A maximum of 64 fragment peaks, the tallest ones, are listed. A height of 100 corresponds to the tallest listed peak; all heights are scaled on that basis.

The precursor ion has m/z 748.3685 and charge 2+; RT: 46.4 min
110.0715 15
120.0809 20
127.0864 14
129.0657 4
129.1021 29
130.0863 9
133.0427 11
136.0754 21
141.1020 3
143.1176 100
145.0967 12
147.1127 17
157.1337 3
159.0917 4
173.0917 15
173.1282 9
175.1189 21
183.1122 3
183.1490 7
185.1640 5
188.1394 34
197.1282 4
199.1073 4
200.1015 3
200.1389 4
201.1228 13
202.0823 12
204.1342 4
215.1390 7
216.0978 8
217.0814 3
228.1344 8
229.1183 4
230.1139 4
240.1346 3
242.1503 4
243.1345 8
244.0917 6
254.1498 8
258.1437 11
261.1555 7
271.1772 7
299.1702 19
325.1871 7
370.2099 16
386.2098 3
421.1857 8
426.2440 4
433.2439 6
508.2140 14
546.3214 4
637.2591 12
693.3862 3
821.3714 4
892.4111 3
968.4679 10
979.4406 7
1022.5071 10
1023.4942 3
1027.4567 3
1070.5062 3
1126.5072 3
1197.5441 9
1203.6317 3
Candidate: [+57.0215]-LQAFSAAIESC[+57.0215]NK (medium, 75%)
Precursor neutral mass: 1494.722 Da
Explained peaks:
  147.1127 y1 +K
  261.1555 y2 +N
  421.1857 y3 +C[+57.0215]
  508.2140 y4 +S
  637.2591 y5 +E
  821.3714 y7 +AI
  892.4111 y8 +A
  979.4406 y9 +S
  1126.5072 y10 +F
  1197.5441 y11 +A
  299.1702 b2 +[+57.0215]-LQ
  370.2099 b3 +A
  129.1021 y1-18
  130.0863 y1-17
  143.1176 a1
  271.1772 a2
  230.1139 int SAA
  120.0809 immonium F
  133.0427 immonium C(cam)

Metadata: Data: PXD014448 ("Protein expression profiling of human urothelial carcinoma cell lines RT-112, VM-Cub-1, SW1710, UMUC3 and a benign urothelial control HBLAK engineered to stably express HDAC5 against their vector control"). In terms of species, the sample is from Homo sapiens. Conditions of this sample: strain: RT-112; material: cultured cells; genotype: HDAC5 overexpression (lentiviral); health: urothelial carcinoma; medium: DMEM GlutaMAX with 10% fetal calf serum. Digestion: trypsin. Acquired on Q Exactive with HCD.